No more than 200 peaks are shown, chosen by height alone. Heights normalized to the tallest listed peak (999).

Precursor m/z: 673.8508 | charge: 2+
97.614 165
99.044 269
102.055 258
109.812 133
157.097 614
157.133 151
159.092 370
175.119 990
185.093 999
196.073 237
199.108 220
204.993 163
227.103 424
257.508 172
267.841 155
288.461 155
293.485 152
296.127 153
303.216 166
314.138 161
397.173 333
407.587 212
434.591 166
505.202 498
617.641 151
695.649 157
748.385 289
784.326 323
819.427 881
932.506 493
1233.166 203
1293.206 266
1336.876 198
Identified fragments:
* 175.12 = y1 +R
* 748.39 = y5
* 819.43 = y6 +A
* 932.51 = y7 +I
* 185.09 = b2 +SP
* 314.14 = b3 +E
* 505.20 = y3-NH3
* 296.13 = b3-H2O
* 397.17 = b4-H2O
* 157.10 = a2
* 199.11 = int PE-CO
* 227.10 = int PE
* 102.06 = imm. E
* 159.09 = imm. W
Interpretation: SPETIALIW(diox)ER
Probability: 0.85
PTMs: dioxidation on W9 | Elemental formula: C60H95N15O20 | Calculated mass: 1345.6878 Da | Mass error: -0.5 ppm | Matched intensity: 65% | Organism: Mus musculus | Precursor neutral mass: 1345.687 Da

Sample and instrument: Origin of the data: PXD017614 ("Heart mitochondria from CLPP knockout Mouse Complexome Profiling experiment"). The sample analysed here came from Mus musculus. The sample: material: heart mitochondria; extract: digitonin, BN-PAGE gel slices. Proteolysis was carried out with trypsin. What were the spectra measured on? Q Exactive. Multiply charged fragments may be listed at their singly charged m/z, since the data were charge-deconvoluted.